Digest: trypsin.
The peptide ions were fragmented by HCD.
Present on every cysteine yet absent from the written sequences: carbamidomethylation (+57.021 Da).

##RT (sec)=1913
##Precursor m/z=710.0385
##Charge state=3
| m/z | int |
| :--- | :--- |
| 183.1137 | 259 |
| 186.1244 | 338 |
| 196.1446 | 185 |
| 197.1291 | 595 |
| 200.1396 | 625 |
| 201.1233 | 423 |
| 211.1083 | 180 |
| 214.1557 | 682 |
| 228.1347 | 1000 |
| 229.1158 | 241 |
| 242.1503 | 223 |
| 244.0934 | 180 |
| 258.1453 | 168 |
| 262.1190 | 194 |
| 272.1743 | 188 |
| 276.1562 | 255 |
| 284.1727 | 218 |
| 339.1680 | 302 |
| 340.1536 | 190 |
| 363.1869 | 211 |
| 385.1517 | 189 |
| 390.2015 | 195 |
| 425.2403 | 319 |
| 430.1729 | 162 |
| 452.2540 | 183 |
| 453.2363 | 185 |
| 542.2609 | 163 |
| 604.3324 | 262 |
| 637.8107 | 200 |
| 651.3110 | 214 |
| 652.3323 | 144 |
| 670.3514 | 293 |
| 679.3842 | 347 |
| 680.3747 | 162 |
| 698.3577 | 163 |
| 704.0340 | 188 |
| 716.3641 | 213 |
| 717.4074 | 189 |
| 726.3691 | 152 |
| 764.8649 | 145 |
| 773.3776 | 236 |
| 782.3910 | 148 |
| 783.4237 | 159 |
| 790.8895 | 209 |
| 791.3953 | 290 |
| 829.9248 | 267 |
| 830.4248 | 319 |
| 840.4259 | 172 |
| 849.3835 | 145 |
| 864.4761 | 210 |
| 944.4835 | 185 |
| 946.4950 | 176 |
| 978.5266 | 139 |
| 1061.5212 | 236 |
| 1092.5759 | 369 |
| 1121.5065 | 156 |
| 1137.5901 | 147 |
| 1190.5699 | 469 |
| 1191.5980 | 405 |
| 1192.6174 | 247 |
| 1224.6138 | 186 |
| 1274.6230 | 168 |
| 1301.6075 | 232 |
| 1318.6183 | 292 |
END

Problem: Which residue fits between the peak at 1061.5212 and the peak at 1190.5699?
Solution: That is a gap of 129.0487, so it matches glutamate (E) (residue mass 129.0426).

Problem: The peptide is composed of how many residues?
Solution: The peptide is 17 residues long.

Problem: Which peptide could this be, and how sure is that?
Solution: QIDILNIQEDYIKEEHK 99%

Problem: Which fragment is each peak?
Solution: 214.1557 a2; 242.1503 b2; 284.1727 y2; 339.1680 b3-H2O; 340.1536 b3-NH3; 452.2540 b4-H2O; 453.2363 b4-NH3; 542.2609 y4; 651.3110 y10-NH3++; 652.3323 y5-H2O; 670.3514 y5; 679.3842 b6-H2O; 680.3747 b6-NH3; 704.0340 precursor-H2O+++; 716.3641 y11++; 764.8649 y12-NH3++; 773.3776 y12++; 783.4237 y6; 829.9248 y13++; 830.4248 y13++ M+1; 946.4950 y7; 1061.5212 y8; 1190.5699 y9; 1301.6075 y10-NH3; 1318.6183 y10
Probably mixed in: INVNNFILQSEK (2+), giving 228.1347 b2; 276.1562 y2; 363.1869 y3; 604.3324 y5; 978.5266 y8; 1092.5759 y9